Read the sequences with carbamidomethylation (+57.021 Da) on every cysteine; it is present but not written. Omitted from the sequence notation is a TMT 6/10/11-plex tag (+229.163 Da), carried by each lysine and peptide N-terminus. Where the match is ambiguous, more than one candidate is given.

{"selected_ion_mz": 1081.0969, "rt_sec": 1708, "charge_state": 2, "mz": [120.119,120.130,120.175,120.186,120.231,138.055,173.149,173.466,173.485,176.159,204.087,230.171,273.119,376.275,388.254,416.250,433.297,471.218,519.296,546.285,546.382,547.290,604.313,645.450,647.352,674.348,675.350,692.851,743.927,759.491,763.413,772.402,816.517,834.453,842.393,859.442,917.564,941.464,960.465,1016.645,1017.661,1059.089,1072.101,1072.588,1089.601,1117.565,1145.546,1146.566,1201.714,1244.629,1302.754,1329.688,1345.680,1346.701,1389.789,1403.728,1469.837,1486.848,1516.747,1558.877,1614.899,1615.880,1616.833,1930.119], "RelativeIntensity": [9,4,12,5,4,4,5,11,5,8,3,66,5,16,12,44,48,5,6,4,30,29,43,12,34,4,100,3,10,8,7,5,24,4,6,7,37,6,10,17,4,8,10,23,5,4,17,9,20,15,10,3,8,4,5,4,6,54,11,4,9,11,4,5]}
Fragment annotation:
| m/z | ion |
|---|---|
| 376.28 | y1+ +K |
| 433.30 | y2+ +G |
| 546.38 | y3+ +L |
| 645.45 | y4+ +V |
| 759.49 | y5+ +N |
| 816.52 | y6+ +G |
| 917.56 | y7+ +T |
| 1201.71 | y10+ +GQV |
| 1302.75 | y11+ +T |
| 1389.79 | y12+ +S |
| 1486.85 | y13+ +P |
| 743.93 | y13++ |
| 1614.90 | y15+ +GA |
| 416.25 | b1+ +W |
| 547.29 | b2+ +M |
| 604.31 | b3+ +G |
| 675.35 | b4+ +A |
| 772.40 | b5+ +P |
| 859.44 | b6+ +S |
| 1244.63 | b10+ |
| 1345.68 | b11+ +T |
| 1516.75 | b13+ +GN |
| 388.25 | a1+ |
| 519.30 | a2+ |
| 647.35 | a4+ |
| 1072.10 | precursor-H2O++ |
| 1072.59 | precursor-NH3++ |
| 273.12 | int(TGN) |
| 471.22 | int(PSTGQ) |
| 230.17 | cleaved tag |
Assignment: WMGAPSTGQVTGNVLGK, probability 99%
Modified residues: only the fixed ones; Monoisotopic mass: 2160.1767 Da; Protein: Uncharacterized protein (CHLRE_02g102050v5, A0A2K3E2D1); Neutral mass: 2160.179 Da; Order not fixed by the main ion series: G8-V10

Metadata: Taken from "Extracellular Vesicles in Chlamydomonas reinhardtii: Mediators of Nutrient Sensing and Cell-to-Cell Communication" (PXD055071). Sample from Chlamydomonas reinhardtii. The sample: material: extracellular vesicles from culture medium. Enzyme used for proteolysis: trypsin. Precursors were fragmented using HCD; instrument: Orbitrap Fusion.